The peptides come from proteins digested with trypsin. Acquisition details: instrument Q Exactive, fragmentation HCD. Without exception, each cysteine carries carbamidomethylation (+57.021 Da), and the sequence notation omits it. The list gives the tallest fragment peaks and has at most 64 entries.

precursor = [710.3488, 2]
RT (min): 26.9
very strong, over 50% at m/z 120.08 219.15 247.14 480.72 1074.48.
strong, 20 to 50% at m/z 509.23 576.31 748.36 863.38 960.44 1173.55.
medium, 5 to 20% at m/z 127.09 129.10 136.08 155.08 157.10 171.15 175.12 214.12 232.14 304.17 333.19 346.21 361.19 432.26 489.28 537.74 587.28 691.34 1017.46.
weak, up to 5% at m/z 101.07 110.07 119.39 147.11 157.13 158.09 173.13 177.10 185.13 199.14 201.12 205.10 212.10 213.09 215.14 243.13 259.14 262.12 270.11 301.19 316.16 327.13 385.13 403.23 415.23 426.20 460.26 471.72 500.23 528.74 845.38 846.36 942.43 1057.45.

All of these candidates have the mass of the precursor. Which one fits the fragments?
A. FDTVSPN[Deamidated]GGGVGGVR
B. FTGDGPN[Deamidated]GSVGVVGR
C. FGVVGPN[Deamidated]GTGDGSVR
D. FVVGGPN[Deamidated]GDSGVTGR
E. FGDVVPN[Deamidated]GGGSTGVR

D - FVVGGPN[Deamidated]GDSGVTGR.

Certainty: almost certain, 99%
Ions assigned: imm. F = 120.08 | int(GP-CO) = 127.09 | int(VG-CO) = 129.10 | int(GP) = 155.08 | int(VG) = 157.10 | y1-NH3 = 158.09 | int(VV-CO) = 171.15 | int(VT-CO) = 173.13 | y1 = 175.12 | int(VV) = 199.14 | int(VT) = 201.12 | int(GGP) = 212.10 | int(PN[Deamidated]) = 213.09 | int(VGG) = 214.12 | a2 = 219.15 | y2 = 232.14 | b2 = 247.14 | int(GPN[Deamidated]) = 270.11 | y3-NH3 = 316.16 | int(GGPN[Deamidated]) = 327.13 | y3 = 333.19 | b3 = 346.21 | int(PN[Deamidated]GD) = 385.13 | b4 = 403.23 | y4-NH3 = 415.23 | y4 = 432.26 | b5 = 460.26 | y10-H2O²⁺ = 471.72 | y10²⁺ = 480.72 | y5 = 489.28 | y11-H2O²⁺ = 500.23 | y11²⁺ = 509.23 | y12-H2O²⁺ = 528.74 | y12²⁺ = 537.74 | y6 = 576.31 | y13²⁺ = 587.28 | y7 = 691.34 | y8 = 748.36 | y9-H2O = 845.38 | y9-NH3 = 846.36 | y9 = 863.38 | y10-H2O = 942.43 | y10 = 960.44 | y11 = 1017.46 | y12-NH3 = 1057.45 | y12 = 1074.48 | y13 = 1173.55